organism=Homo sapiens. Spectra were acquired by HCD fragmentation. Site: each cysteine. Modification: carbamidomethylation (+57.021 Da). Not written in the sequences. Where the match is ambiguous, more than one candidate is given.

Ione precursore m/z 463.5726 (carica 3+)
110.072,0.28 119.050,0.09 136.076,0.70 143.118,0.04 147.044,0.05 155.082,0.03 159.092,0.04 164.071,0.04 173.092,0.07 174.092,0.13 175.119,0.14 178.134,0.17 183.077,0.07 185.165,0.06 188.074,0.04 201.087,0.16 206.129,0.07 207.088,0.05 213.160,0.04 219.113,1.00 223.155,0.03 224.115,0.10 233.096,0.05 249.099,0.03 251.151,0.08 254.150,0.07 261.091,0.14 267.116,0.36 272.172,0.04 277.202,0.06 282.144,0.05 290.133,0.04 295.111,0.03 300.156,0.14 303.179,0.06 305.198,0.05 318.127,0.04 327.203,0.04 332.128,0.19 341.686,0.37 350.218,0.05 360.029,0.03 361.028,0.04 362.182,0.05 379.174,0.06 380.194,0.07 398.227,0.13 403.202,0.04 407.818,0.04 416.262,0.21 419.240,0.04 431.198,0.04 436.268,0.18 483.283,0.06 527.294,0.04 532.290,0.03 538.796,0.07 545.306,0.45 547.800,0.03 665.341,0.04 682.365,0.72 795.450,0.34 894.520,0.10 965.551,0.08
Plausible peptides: {"YMEAVIHEIQR": 0.99}
Modifications: none | Theoretical neutral mass: 1387.6918 Da | Precursor mass error: +3.0 ppm | Backbone bonds with an ion: 9 of 10
Labelled peaks: 110.072: imm H, 136.076: imm Y, 173.092: internal EA-CO, 175.119: y_1, 183.077: internal EA-H2O, 185.165: internal VI-CO, 201.087: internal EA, 213.160: internal VI, 223.155: internal IH-CO, 233.096: internal ME-CO, 251.151: internal IH, 261.091: internal ME, 267.116: a_2, 282.144: internal EAV-H2O, 295.111: b_2, 300.156: internal EAV, 303.179: y_2, 332.128: internal MEA, 341.686: y_5++, 350.218: internal VIH, 362.182: internal IHE-H2O, 380.194: internal IHE, 398.227: y_6++, 416.262: y_3, 431.198: internal MEAV, 483.283: y_8++, 527.294: y_4-H2O, 538.796: y_9-H2O++, 545.306: y_4, 547.800: y_9++, 665.341: y_5-NH3, 682.365: y_5, 795.450: y_6, 894.520: y_7, 965.551: y_8